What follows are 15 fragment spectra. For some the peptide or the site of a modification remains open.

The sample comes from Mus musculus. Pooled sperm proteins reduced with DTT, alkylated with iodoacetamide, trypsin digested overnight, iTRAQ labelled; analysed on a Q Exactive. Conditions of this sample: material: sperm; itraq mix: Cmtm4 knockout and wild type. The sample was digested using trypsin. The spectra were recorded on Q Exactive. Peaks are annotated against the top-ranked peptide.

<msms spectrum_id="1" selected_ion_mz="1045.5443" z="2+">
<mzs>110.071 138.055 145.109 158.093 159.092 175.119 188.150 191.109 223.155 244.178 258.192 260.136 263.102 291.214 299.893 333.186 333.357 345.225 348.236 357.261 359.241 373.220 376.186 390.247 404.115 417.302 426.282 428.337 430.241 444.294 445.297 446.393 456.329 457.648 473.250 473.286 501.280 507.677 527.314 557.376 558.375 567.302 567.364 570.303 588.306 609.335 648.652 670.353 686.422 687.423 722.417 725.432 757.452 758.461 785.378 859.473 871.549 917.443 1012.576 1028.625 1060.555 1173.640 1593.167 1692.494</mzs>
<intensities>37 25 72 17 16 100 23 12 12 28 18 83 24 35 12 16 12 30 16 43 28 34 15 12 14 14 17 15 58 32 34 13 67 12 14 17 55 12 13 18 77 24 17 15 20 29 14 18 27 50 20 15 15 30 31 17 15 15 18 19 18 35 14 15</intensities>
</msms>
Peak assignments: [(175.119, "y1"), (609.335, "y5"), (722.417, "y6"), (859.473, "y7"), (1060.555, "y9"), (1173.640, "y10"), (260.136, "b1"), (373.220, "b2"), (501.280, "b3"), (588.306, "b4"), (917.443, "b7"), (158.093, "y1-NH3"), (570.303, "b4-H2O"), (345.225, "a2"), (473.286, "a3"), (110.071, "immonium H"), (145.109, "cleaved tag")]
Matches:
1) (itraq4)-DLQSSNQLSNHISSLFR - 0.99
Theoretical neutral mass: 2089.0674 Da; Precursor mass error: +3.2 ppm; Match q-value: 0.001; Precursor neutral mass: 2089.074 Da; Order taken from the database: S5-Q7, S9-N10, S13-F16

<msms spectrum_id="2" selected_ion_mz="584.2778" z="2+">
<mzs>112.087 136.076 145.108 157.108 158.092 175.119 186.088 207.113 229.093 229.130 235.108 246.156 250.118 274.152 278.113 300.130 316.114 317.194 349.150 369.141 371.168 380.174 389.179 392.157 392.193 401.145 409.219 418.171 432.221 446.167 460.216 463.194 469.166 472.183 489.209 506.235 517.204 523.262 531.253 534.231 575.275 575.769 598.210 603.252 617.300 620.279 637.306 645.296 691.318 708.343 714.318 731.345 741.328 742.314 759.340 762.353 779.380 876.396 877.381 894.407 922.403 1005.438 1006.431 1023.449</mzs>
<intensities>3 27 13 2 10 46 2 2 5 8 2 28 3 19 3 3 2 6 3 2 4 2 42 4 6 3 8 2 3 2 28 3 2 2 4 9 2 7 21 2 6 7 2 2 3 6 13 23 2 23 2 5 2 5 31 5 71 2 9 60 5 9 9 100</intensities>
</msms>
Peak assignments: [(175.119, "y1"), (246.156, "y2"), (409.219, "y3"), (523.262, "y4"), (637.306, "y5"), (708.343, "y6"), (779.380, "y7"), (894.407, "y8"), (274.152, "b1"), (389.179, "b2"), (460.216, "b3"), (531.253, "b4"), (645.296, "b5"), (759.340, "b6"), (922.403, "b7"), (157.108, "y1-H2O"), (158.092, "y1-NH3"), (229.130, "y2-NH3"), (392.193, "y3-NH3"), (506.235, "y4-NH3"), (620.279, "y5-NH3"), (691.318, "y6-NH3"), (762.353, "y7-NH3"), (876.396, "y8-H2O"), (877.381, "y8-NH3"), (371.168, "b2-H2O"), (741.328, "b6-H2O"), (742.314, "b6-NH3"), (432.221, "a3"), (617.300, "a5"), (731.345, "a6"), (575.275, "p-H2O++"), (575.769, "p-NH3++"), (186.088, "internal AN"), (207.113, "internal YA-CO"), (229.093, "internal NN"), (235.108, "internal YA"), (250.118, "internal NY-CO"), (278.113, "internal NY"), (300.130, "internal ANN"), (349.150, "internal NYA"), (392.157, "internal NNY"), (463.194, "internal ANNY"), (112.087, "immonium R-NH3"), (136.076, "immonium Y"), (145.108, "cleaved tag")]
Matches:
1) (itraq4)-EDAANNYAR - 0.99
Theoretical neutral mass: 1166.5438 Da; Precursor mass error: -2.4 ppm; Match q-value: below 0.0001; Precursor neutral mass: 1166.541 Da; Order taken from the database: none

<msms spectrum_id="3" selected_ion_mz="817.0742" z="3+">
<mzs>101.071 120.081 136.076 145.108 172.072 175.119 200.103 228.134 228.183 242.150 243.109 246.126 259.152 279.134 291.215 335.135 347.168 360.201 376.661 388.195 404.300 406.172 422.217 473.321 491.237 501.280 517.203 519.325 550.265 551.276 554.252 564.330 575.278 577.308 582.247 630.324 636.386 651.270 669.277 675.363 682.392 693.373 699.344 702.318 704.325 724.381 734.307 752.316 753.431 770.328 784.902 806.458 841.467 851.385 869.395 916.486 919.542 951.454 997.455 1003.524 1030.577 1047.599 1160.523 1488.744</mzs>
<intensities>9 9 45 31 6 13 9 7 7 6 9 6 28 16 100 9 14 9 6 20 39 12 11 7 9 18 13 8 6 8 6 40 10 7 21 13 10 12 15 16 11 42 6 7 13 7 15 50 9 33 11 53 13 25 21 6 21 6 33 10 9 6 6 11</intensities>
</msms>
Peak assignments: [(291.215, "y1"), (404.300, "y2"), (564.330, "y3"), (693.373, "y4"), (806.458, "y5"), (919.542, "y6"), (1047.599, "y7"), (259.152, "b1"), (422.217, "b2"), (582.247, "b3"), (669.277, "b4"), (770.328, "b5"), (869.395, "b6"), (997.455, "b7"), (1160.523, "b8"), (675.363, "y4-H2O"), (1030.577, "y7-NH3"), (651.270, "b4-H2O"), (752.316, "b5-H2O"), (851.385, "b6-H2O"), (554.252, "a3"), (172.072, "internal GN"), (200.103, "internal AQ"), (228.134, "internal VQ"), (242.150, "internal QI"), (243.109, "internal GNA"), (335.135, "internal YGN"), (406.172, "internal YGNA"), (101.071, "immonium Q"), (136.076, "immonium Y"), (145.108, "cleaved tag")]
Matches:
1) (itraq4)-NYC(cam)STVQYGNAQIIEC(cam)LK(itraq4) - 0.99
Theoretical neutral mass: 2448.2021 Da; Precursor mass error: -0.5 ppm; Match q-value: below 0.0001; Precursor neutral mass: 2448.201 Da; Order taken from the database: G9-A11

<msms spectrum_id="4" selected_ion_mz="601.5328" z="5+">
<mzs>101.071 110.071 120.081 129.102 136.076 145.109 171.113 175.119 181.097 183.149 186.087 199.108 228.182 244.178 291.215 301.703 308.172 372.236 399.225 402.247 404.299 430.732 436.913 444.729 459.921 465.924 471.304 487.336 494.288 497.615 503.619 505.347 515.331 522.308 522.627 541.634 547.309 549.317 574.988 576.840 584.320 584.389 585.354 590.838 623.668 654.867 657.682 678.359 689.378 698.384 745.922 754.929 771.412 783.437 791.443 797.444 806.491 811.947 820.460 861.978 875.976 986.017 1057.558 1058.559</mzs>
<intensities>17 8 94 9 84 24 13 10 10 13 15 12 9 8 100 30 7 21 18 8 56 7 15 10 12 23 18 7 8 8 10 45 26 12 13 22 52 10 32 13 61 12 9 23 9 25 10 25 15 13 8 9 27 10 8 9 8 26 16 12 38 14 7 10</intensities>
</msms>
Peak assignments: [(291.215, "y1"), (404.299, "y2"), (505.347, "y3"), (301.703, "y4++"), (806.491, "y6"), (244.178, "b1"), (372.236, "b3"), (471.304, "b4"), (585.354, "b5"), (771.412, "b7"), (522.308, "b8++"), (590.838, "b9++"), (654.867, "b10++"), (436.913, "b10+++"), (698.384, "b11++"), (465.924, "b11+++"), (754.929, "b12++"), (503.619, "b12+++"), (783.437, "b13++"), (522.627, "b13+++"), (811.947, "b14++"), (541.634, "b14+++"), (875.976, "b15++"), (584.320, "b15+++"), (986.017, "b17++"), (657.682, "b17+++"), (487.336, "y3-H2O"), (584.389, "y4-H2O"), (689.378, "b11-H2O++"), (745.922, "b12-H2O++"), (171.113, "internal AV"), (181.097, "internal PT-H2O"), (186.087, "internal NA"), (199.108, "internal PT"), (101.071, "immonium Q"), (110.071, "immonium H"), (120.081, "immonium F"), (136.076, "immonium Y"), (145.109, "cleaved tag")]
Matches:
1) (itraq4)-VGAVNADK(itraq4)HQSLGGQYGVQGFPTIK(itraq4) - 0.99
Theoretical neutral mass: 3002.6303 Da; Precursor mass error: -0.9 ppm; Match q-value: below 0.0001; Precursor neutral mass: 3002.628 Da; Order taken from the database: G2-A3, A6-D7, Y16-G17, V18-Q19, G20-F21

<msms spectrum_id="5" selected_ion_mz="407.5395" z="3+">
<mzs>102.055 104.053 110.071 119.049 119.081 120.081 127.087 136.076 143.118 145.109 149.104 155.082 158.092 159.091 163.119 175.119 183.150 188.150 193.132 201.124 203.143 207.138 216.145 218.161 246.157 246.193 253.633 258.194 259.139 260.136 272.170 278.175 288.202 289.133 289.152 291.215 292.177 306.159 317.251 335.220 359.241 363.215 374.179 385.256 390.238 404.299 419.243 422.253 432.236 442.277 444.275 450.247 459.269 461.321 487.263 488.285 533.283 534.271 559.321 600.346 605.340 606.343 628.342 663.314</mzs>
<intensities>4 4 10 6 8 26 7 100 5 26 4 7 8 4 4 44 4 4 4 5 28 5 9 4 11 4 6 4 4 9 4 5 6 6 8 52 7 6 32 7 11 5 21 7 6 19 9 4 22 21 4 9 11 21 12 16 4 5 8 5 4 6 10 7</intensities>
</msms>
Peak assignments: [(175.119, "y1"), (306.159, "y2"), (419.243, "y3"), (534.271, "y4"), (663.314, "y5"), (260.136, "b1"), (374.179, "b2"), (487.263, "b3"), (158.092, "y1-NH3"), (289.133, "y2-NH3"), (459.269, "a3"), (102.055, "immonium E"), (104.053, "immonium M"), (145.109, "cleaved tag")]
Matches:
1) (itraq4)-DNLAEDIMR - 0.99
Theoretical neutral mass: 1219.5989 Da; Precursor mass error: -1.8 ppm; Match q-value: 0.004; Precursor neutral mass: 1219.597 Da; Order taken from the database: none

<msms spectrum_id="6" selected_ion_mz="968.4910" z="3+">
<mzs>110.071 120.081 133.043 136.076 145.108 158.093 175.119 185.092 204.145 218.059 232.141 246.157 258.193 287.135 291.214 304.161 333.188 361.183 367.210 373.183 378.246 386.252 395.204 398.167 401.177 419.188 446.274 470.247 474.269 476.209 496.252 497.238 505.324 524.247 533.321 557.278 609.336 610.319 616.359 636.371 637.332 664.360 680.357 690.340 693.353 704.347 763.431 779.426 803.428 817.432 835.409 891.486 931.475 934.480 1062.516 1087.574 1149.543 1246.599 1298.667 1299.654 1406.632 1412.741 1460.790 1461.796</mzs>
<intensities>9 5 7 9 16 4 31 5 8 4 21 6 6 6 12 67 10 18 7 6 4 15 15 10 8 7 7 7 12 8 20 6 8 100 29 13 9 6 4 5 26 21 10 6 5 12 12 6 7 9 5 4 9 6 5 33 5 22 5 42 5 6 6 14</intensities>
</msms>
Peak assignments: [(291.214, "y1"), (835.409, "b6"), (934.480, "b7"), (803.428, "y5-H2O"), (704.347, "b5-NH3"), (232.141, "a1"), (136.076, "immonium Y"), (145.108, "cleaved tag")]
Matches:
1) (itraq4)-DLYANNVLSGGTTMYPGIADRMQK(itraq4) - 0.60
Precursor neutral mass: 2902.451 Da

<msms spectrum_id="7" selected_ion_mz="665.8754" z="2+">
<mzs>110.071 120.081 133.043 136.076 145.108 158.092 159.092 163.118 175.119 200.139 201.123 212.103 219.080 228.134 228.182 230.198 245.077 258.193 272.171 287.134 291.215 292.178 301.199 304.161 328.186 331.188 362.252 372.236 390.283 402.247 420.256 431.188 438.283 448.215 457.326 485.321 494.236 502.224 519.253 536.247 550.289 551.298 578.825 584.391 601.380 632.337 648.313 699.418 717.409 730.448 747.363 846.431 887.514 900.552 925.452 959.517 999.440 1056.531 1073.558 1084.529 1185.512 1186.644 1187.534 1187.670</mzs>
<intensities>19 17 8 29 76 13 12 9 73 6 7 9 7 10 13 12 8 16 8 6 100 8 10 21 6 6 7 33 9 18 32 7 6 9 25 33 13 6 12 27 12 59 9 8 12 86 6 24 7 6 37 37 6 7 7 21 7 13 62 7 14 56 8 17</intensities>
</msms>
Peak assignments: [(175.119, "y1"), (304.161, "y2"), (448.215, "y4"), (519.253, "y5"), (632.337, "y6"), (747.363, "y7"), (846.431, "y8"), (959.517, "y9"), (1073.558, "y10"), (258.193, "b1"), (372.236, "b2"), (485.321, "b3"), (584.391, "b4"), (699.418, "b5"), (158.092, "y1-NH3"), (287.134, "y2-NH3"), (431.188, "y4-NH3"), (502.224, "y5-NH3"), (1056.531, "y10-NH3"), (230.198, "a1"), (457.326, "a3"), (200.139, "internal NL-CO"), (228.134, "internal NL"), (328.186, "internal LVD"), (145.108, "cleaved tag")]
Matches:
1) (itraq4)-INLVDLAGSER - 0.95
2) (itraq4)-LNLVDLAGSER - 0.05
Theoretical neutral mass: 1329.7374 Da; Precursor mass error: -0.9 ppm; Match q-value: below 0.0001; Precursor neutral mass: 1329.736 Da; Order taken from the database: G8-S9

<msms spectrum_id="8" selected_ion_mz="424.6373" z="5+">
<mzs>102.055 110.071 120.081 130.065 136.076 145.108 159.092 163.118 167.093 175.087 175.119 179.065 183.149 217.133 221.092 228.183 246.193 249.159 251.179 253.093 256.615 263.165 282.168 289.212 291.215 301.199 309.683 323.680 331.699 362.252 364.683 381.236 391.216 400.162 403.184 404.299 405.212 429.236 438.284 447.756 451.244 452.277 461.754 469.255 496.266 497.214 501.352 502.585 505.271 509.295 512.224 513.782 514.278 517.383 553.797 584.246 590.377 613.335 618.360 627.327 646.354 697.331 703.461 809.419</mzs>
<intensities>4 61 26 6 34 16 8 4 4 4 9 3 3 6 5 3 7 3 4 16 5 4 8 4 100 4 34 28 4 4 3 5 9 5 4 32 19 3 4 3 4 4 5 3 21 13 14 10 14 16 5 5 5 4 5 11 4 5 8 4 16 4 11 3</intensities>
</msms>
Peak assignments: [(291.215, "y1"), (404.299, "y2"), (501.352, "y3"), (251.179, "y3++"), (613.335, "y15+++"), (282.168, "b1"), (381.236, "b2"), (452.277, "b3"), (509.295, "b4"), (646.354, "b5"), (323.680, "b5++"), (809.419, "b6"), (405.212, "b6++"), (461.754, "b7++"), (505.271, "b8++"), (553.797, "b9++"), (627.327, "b10++"), (502.585, "b12+++"), (496.266, "b8-H2O++"), (618.360, "a5"), (253.093, "internal HD"), (400.162, "internal FHD"), (497.214, "internal PFHD"), (110.071, "immonium H"), (120.081, "immonium F"), (136.076, "immonium Y"), (145.108, "cleaved tag")]
Matches:
1) (itraq4)-HVAGHYISPFHDIPLK(itraq4) - 0.99
Theoretical neutral mass: 2118.1618 Da; Precursor mass error: -5.5 ppm; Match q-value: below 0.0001; Precursor neutral mass: 2118.150 Da; Order taken from the database: H11-D12

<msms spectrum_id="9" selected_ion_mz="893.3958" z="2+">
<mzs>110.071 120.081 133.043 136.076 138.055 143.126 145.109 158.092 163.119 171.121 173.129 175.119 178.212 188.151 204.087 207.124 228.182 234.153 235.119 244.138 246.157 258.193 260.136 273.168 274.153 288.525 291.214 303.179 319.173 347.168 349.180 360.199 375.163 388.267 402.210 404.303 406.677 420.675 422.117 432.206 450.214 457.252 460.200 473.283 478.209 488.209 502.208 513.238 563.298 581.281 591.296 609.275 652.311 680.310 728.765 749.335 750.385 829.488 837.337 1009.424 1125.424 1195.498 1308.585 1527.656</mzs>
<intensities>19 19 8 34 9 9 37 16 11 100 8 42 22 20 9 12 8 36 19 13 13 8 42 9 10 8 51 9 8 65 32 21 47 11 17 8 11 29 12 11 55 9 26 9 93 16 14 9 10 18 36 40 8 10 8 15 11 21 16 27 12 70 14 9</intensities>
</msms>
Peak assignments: [(175.119, "y1"), (303.179, "y3"), (360.199, "y4"), (473.283, "y5"), (1009.424, "y9"), (1195.498, "y10"), (1308.585, "y11"), (260.136, "b1"), (347.168, "b2"), (478.209, "b3"), (591.296, "b4"), (158.092, "y1-NH3"), (460.200, "b3-H2O"), (319.173, "a2"), (450.214, "a3"), (563.298, "a4"), (422.117, "internal C(cam)TC(cam)"), (133.043, "immonium C(cam)"), (145.109, "cleaved tag")]
Matches:
1) (itraq4)-DSMIWDC(cam)TC(cam)IGAGR - 0.99
Theoretical neutral mass: 1784.7766 Da; Precursor mass error: +0.3 ppm; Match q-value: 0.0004; Precursor neutral mass: 1784.777 Da; Order taken from the database: D6-C9, A12-G13

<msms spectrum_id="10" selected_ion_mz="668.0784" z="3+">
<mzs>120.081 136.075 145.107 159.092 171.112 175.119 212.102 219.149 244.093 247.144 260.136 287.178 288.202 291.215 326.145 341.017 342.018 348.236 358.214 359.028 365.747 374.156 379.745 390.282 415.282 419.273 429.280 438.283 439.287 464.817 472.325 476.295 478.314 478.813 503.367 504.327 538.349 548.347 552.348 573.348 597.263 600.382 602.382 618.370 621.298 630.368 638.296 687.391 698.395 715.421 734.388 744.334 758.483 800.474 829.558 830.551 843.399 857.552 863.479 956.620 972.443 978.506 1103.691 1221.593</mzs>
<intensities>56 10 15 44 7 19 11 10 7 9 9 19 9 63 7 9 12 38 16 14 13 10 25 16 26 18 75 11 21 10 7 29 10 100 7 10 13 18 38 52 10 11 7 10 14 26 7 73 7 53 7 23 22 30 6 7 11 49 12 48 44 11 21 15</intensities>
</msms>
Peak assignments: [(291.215, "y1"), (348.236, "y2"), (419.273, "y3"), (476.295, "y4"), (573.348, "y5"), (287.178, "y5++"), (630.368, "y6"), (687.391, "y7"), (800.474, "y8"), (548.347, "b2"), (758.483, "b4"), (379.745, "b4++"), (857.552, "b5"), (429.280, "b5++"), (956.620, "b6"), (478.813, "b6++"), (1103.691, "b7"), (552.348, "b7++"), (829.558, "a5"), (171.112, "internal LG"), (212.102, "internal GGP"), (219.149, "internal VF-CO"), (247.144, "internal VF"), (120.081, "immonium F")]
Matches:
1) (itraq4)-MK(itraq4)PLVVFVLGGPGAGK(itraq4) - 0.99
Theoretical neutral mass: 2001.2174 Da; Precursor mass error: -2.0 ppm; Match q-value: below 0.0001; Precursor neutral mass: 2001.213 Da; Order taken from the database: M1-K2, P3-L4

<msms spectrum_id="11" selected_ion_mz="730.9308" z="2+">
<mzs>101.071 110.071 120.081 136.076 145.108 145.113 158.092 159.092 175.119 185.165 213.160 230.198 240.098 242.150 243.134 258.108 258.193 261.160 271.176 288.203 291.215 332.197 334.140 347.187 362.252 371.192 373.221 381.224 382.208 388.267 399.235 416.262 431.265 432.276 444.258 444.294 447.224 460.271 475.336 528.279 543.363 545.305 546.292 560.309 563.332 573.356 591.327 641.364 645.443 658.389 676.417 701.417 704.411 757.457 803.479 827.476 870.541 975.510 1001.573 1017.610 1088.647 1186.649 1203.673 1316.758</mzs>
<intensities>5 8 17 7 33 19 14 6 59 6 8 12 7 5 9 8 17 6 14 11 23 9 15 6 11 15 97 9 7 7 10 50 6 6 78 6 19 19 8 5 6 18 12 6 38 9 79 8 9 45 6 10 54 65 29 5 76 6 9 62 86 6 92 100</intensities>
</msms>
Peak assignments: [(175.119, "y1"), (288.203, "y2"), (416.262, "y3"), (545.305, "y4"), (658.389, "y5"), (757.457, "y6"), (870.541, "y7"), (1017.610, "y8"), (1088.647, "y9"), (1203.673, "y10"), (258.193, "b1"), (373.221, "b2"), (444.258, "b3"), (591.327, "b4"), (704.411, "b5"), (803.479, "b6"), (158.092, "y1-NH3"), (271.176, "y2-NH3"), (399.235, "y3-NH3"), (528.279, "y4-NH3"), (641.364, "y5-NH3"), (1186.649, "y10-NH3"), (230.198, "a1"), (563.332, "a4"), (676.417, "a5"), (185.165, "internal LV-CO"), (213.160, "internal LV"), (240.098, "internal EQ-H2O"), (242.150, "internal QL"), (243.134, "internal LE"), (258.108, "internal EQ"), (261.160, "internal FL"), (332.197, "internal AFL"), (334.140, "internal DAF"), (371.192, "internal LEQ"), (431.265, "internal AFLV"), (447.224, "internal DAFL"), (101.071, "immonium Q"), (120.081, "immonium F"), (145.108, "cleaved tag")]
Matches:
1) (itraq4)-LDAFLVLEQLR - 0.99
Theoretical neutral mass: 1459.8520 Da; Precursor mass error: -3.4 ppm; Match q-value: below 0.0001; Precursor neutral mass: 1459.847 Da; Order taken from the database: none

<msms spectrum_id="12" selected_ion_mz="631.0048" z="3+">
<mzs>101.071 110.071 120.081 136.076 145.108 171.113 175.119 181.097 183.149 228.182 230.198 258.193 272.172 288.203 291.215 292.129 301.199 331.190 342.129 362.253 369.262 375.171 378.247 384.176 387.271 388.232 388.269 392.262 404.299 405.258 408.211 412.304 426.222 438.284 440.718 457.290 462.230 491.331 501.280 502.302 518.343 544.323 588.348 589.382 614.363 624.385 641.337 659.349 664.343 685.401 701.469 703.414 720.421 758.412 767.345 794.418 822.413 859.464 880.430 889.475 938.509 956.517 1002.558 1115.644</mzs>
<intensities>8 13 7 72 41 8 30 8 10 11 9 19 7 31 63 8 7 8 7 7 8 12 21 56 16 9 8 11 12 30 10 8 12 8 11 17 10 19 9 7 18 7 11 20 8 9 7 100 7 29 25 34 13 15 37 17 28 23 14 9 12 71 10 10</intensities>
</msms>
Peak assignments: [(175.119, "y1"), (288.203, "y2"), (387.271, "y3"), (502.302, "y4"), (758.412, "y6"), (859.464, "y7"), (956.517, "y8"), (258.193, "b1"), (457.290, "b3"), (544.323, "b4"), (659.349, "b5"), (822.413, "b6"), (369.262, "y3-H2O"), (938.509, "y8-H2O"), (641.337, "b5-H2O"), (230.198, "a1"), (794.418, "a6"), (101.071, "immonium Q"), (136.076, "immonium Y"), (145.108, "cleaved tag")]
Matches:
1) (itraq4)-IAQSDYIPTQQDVLR - 0.99
Theoretical neutral mass: 1889.9969 Da; Precursor mass error: -2.3 ppm; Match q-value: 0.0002; Precursor neutral mass: 1889.993 Da; Order taken from the database: A2-Q3

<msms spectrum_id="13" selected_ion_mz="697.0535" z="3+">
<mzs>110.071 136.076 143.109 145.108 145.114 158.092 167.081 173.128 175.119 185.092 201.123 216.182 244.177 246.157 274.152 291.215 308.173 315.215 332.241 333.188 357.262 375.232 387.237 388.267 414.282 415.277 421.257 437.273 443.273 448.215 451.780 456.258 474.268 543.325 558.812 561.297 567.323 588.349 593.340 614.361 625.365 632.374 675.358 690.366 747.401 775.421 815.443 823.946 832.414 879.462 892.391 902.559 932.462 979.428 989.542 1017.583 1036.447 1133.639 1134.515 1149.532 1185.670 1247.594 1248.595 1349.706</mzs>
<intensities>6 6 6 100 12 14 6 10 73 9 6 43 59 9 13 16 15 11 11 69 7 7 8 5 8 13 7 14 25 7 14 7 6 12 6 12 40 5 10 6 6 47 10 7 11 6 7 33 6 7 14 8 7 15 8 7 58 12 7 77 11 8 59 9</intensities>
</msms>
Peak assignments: [(175.119, "y1"), (375.232, "y3"), (632.374, "y6"), (747.401, "y7"), (1133.639, "y9"), (567.323, "y9++"), (1349.706, "y11"), (675.358, "y11++"), (775.421, "y13++"), (823.946, "y14++"), (244.177, "b1"), (315.215, "b2"), (443.273, "b3"), (158.092, "y1-NH3"), (614.361, "y6-H2O"), (308.173, "y6-NH3++"), (558.812, "y9-NH3++"), (815.443, "y14-NH3++"), (879.462, "y15-NH3++"), (216.182, "a1"), (415.277, "a3"), (145.108, "cleaved tag")]
Matches:
1) (itraq4)-VAQPSITDNK(itraq4)DGTVTVR - 0.99
Theoretical neutral mass: 2088.1419 Da; Precursor mass error: -1.5 ppm; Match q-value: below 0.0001; Precursor neutral mass: 2088.139 Da; Order taken from the database: S5-I6, T7-D8, N9-K10, G12-V14, T15-V16

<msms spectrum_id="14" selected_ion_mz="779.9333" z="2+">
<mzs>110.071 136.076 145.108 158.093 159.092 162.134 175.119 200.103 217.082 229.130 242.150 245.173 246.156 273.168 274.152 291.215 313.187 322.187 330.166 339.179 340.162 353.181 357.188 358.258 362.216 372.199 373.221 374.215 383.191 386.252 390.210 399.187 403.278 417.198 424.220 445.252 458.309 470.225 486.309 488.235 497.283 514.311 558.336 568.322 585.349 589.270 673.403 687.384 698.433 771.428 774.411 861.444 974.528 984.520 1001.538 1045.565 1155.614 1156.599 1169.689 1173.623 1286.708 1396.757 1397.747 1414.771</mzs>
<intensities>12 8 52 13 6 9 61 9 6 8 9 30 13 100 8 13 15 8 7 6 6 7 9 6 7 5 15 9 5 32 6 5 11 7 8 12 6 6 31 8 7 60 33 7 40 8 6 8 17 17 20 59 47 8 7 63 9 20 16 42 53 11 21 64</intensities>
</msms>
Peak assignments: [(175.119, "y1"), (246.156, "y2"), (374.215, "y3"), (445.252, "y4"), (558.336, "y5"), (687.384, "y6"), (774.411, "y7"), (861.444, "y8"), (974.528, "y9"), (1045.565, "y10"), (1173.623, "y11"), (1286.708, "y12"), (273.168, "b1"), (386.252, "b2"), (514.311, "b3"), (585.349, "b4"), (698.433, "b5"), (1001.538, "b8"), (158.093, "y1-NH3"), (229.130, "y2-NH3"), (357.188, "y3-NH3"), (1155.614, "y11-H2O"), (1156.599, "y11-NH3"), (497.283, "b3-NH3"), (568.322, "b4-NH3"), (984.520, "b8-NH3"), (245.173, "a1"), (358.258, "a2"), (771.428, "p-NH3++"), (200.103, "internal QA"), (217.082, "internal SE"), (242.150, "internal LQ"), (313.187, "internal LQA"), (330.166, "internal SEL"), (417.198, "internal LSSE"), (145.108, "cleaved tag")]
Matches:
1) (itraq4)-QLQALSSELAQAR - 0.99
Theoretical neutral mass: 1557.8597 Da; Precursor mass error: -4.9 ppm; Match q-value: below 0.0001; Precursor neutral mass: 1557.852 Da; Order taken from the database: none

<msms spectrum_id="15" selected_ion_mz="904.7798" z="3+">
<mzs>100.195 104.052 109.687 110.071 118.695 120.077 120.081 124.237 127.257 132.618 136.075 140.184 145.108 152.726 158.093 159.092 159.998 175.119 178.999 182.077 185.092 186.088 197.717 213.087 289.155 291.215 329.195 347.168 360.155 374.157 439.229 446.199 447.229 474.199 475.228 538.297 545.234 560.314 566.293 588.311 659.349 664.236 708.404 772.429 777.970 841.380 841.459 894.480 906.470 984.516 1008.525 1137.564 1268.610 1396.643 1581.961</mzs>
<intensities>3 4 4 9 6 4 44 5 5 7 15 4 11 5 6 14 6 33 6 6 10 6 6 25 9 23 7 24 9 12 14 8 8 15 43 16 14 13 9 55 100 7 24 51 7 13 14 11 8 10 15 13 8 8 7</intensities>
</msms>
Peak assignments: [(175.119, "y1"), (439.229, "y3"), (538.297, "y4"), (708.404, "y6"), (894.480, "y7"), (1008.525, "y8"), (1137.564, "y9"), (1268.610, "y10"), (347.168, "b2"), (475.228, "b3"), (588.311, "b4"), (659.349, "b5"), (772.429, "b6"), (984.516, "b8"), (158.093, "y1-NH3"), (447.229, "a3"), (560.314, "a4"), (185.092, "internal PD-CO"), (186.088, "internal NA"), (213.087, "internal PD"), (360.155, "internal PDF"), (474.199, "internal PDFN"), (545.234, "internal PDFNA"), (104.052, "immonium M"), (120.081, "immonium F"), (136.075, "immonium Y"), (159.092, "immonium W"), (145.108, "cleaved tag")]
Matches:
1) (itraq4)-SDQIALPDFNAGAMENWGLVTYR - 0.99
Theoretical neutral mass: 2711.3135 Da; Precursor mass error: +1.5 ppm; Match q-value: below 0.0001; Precursor neutral mass: 2711.318 Da; Order taken from the database: S1-D2, P7-D8, F9-A13, G18-L19, T21-Y22